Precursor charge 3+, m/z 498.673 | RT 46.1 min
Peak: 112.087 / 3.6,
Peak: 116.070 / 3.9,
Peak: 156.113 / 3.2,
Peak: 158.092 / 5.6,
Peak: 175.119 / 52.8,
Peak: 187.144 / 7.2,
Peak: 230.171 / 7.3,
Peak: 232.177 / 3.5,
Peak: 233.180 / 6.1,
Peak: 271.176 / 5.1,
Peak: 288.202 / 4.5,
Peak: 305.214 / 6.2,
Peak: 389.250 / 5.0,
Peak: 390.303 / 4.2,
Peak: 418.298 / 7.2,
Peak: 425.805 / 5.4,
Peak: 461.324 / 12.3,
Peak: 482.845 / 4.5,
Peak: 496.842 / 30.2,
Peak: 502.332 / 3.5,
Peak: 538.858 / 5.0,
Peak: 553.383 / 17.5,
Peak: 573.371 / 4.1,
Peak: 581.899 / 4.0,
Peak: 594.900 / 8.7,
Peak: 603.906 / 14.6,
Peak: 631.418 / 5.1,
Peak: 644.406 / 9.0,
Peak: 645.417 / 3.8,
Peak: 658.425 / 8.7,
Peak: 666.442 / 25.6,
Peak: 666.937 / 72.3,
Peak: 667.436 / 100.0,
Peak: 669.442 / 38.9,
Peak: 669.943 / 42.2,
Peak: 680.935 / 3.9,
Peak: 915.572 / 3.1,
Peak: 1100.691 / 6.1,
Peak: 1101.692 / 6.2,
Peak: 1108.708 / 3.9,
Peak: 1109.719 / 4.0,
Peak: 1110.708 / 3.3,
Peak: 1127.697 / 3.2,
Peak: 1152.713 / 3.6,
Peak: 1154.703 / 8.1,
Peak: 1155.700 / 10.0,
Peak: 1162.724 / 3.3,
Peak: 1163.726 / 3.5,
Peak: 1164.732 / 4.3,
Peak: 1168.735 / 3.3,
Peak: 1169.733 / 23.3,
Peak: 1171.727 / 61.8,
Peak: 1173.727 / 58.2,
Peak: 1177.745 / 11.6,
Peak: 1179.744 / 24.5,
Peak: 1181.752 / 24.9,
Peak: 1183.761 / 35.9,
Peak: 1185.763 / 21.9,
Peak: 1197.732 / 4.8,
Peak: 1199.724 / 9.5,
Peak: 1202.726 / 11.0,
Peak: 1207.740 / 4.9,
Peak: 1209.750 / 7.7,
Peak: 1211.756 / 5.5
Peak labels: 175.119 [y1] | 288.202 [y2] | 389.250 [y3] | 502.332 [y4] | 573.371 [y5] | 644.406 [y6] | 538.858 [y7 2+] | 418.298 [b1] | 425.805 [b2 2+] | 461.324 [b3 2+] | 496.842 [b4 2+] | 553.383 [b5 2+] | 603.906 [b6 2+] | 158.092 [y1-NH3] | 271.176 [y2-NH3] | 594.900 [b6-H2O 2+] | 390.303 [a1] | 112.087 [imm(R-NH3)] | 305.214 [whole tag]
Possible sequences:
* [+304.2071]-LK[+304.2071]AAITIR (secure, 99%)
Mods: a TMTpro tag on the N-terminus and a TMTpro tag on K2; Bonds covered: 7 of 7; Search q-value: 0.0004; From protein: ATP-binding cassette sub-family E member 1 (ABCE1, P61221); Taxon: Homo sapiens; Measured neutral mass: 1492.997 Da

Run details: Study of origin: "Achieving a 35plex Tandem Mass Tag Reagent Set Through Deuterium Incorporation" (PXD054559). The sample was taken from Homo sapiens. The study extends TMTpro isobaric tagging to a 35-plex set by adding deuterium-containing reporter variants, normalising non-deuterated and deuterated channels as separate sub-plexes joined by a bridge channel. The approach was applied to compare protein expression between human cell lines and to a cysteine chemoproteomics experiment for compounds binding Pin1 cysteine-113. Recorded for this sample: material: cells. Enzyme: trypsin. Acquired with HCD fragmentation.